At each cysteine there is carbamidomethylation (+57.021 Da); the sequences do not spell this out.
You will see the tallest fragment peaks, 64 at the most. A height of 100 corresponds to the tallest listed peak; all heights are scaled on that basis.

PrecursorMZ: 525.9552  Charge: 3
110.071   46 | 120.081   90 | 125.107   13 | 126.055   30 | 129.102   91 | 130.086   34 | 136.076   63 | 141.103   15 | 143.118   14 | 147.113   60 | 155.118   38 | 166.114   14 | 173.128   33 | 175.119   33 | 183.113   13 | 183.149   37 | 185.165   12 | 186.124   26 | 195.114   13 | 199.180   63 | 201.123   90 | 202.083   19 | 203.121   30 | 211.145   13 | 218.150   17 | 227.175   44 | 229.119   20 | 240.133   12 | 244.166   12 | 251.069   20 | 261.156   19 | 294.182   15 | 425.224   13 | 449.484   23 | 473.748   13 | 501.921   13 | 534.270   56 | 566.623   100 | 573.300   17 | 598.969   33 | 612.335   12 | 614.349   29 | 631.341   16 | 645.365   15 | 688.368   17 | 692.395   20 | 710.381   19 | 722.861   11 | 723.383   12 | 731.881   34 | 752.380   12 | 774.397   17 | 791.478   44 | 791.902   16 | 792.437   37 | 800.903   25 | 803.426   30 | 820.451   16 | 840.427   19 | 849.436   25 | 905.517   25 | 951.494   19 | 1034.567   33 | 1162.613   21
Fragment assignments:
y1 +K: 147.11
y2 +N: 261.16
y5 +LRD: 645.37
y6 +F: 792.44
y7 +L: 905.52
y8 +E: 1034.57
y9 +Q: 1162.61
y10²⁺ +V: 631.34
y11²⁺ +N: 688.37
y12²⁺ +S: 731.88
b2 +LS: 201.12
y1-H2O: 129.10
y1-NH3: 130.09
y9-NH3²⁺: 573.30
y12-NH3²⁺: 723.38
b2-H2O: 183.11
a2: 173.13
immonium F: 120.08
Assignment: LSNVQELFLRDNK - 99%
Mods: none
Elemental formula: C69H114N20O22
Error: +1.3 ppm
Intensity explained: 36%
Backbone bonds with an ion: 10 of 12
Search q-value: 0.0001
Residues whose order the peaks leave open: L9-D11

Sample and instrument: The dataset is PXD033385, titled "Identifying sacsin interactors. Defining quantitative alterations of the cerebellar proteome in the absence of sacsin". Species listed for the study: Homo sapiens and Mus musculus. Sample conditions: strain: C57BL/6; material: cerebellum; genotype: wild type; extract: whole tissue lysate (8 M urea); method: Orbitrap Exploris 480. Digest: trypsin. Fragmented using HCD.